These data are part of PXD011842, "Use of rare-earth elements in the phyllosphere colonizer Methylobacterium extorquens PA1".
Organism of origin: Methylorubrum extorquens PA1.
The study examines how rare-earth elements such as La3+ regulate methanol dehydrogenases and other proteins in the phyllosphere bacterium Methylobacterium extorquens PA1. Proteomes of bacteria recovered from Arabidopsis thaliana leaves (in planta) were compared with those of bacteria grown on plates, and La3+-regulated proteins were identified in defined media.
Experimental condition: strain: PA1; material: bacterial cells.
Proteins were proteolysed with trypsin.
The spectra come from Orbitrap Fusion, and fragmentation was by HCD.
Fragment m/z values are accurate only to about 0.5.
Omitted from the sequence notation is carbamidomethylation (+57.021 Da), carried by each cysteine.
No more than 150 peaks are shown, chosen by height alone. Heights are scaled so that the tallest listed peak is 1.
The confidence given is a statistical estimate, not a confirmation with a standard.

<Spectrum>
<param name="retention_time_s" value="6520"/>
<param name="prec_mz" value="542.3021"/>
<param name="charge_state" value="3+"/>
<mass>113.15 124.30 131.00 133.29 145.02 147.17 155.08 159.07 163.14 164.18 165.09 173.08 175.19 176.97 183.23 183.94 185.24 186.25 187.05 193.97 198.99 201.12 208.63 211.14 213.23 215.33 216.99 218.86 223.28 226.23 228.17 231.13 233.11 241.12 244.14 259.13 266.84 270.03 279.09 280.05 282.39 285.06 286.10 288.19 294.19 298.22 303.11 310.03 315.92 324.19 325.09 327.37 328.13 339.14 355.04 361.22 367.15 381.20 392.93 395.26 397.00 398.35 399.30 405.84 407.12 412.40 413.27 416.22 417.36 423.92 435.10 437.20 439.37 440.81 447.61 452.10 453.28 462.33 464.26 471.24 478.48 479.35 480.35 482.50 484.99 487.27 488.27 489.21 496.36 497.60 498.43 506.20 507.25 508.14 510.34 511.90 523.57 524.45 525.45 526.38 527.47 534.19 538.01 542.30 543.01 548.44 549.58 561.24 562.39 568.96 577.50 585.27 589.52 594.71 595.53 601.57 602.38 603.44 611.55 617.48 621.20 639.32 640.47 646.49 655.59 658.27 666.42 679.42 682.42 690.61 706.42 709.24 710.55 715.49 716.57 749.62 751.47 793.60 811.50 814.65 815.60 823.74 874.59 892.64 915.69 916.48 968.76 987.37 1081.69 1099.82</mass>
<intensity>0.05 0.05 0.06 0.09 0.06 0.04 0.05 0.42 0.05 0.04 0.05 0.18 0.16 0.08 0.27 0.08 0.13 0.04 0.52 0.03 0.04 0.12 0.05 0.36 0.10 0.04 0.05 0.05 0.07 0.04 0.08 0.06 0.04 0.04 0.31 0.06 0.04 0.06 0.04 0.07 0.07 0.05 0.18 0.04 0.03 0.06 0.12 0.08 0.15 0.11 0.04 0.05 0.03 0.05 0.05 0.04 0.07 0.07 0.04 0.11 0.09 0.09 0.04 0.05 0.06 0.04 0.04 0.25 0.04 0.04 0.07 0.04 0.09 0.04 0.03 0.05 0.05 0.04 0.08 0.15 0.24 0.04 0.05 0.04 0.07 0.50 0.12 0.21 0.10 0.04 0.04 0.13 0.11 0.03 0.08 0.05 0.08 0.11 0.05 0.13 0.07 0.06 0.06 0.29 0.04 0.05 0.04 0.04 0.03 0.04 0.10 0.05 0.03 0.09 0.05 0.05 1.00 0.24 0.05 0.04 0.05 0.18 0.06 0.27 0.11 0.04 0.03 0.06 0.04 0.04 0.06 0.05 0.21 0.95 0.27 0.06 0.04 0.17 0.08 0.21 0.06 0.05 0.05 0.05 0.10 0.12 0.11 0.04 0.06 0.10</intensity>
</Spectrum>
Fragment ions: 159.07 (a2), 175.19 (y1), 187.05 (b2), 244.14 (y4++), 286.10 (y2-NH3), 303.11 (y2), 395.26 (b4-H2O), 398.35 (y3-H2O), 416.22 (y3), 417.36 (y3 iso1), 487.27 (y4), 488.27 (y4 iso1), 526.38 (b5), 602.38 (y5), 603.44 (y5 iso1), 639.32 (b6), 640.47 (b6 iso1), 655.59 (y12++), 710.55 (b7), 715.49 (y6), 716.57 (y6 iso1), 811.50 (b8), 814.65 (y7), 815.60 (y7 iso1), 915.69 (y8), 1099.82 (y10)
Proposed sequence: DAEPLLATVLDAIQR - confident
PTMs: none | Monoisotopic mass: 1623.8832 Da | Share of listed intensity explained: 43% | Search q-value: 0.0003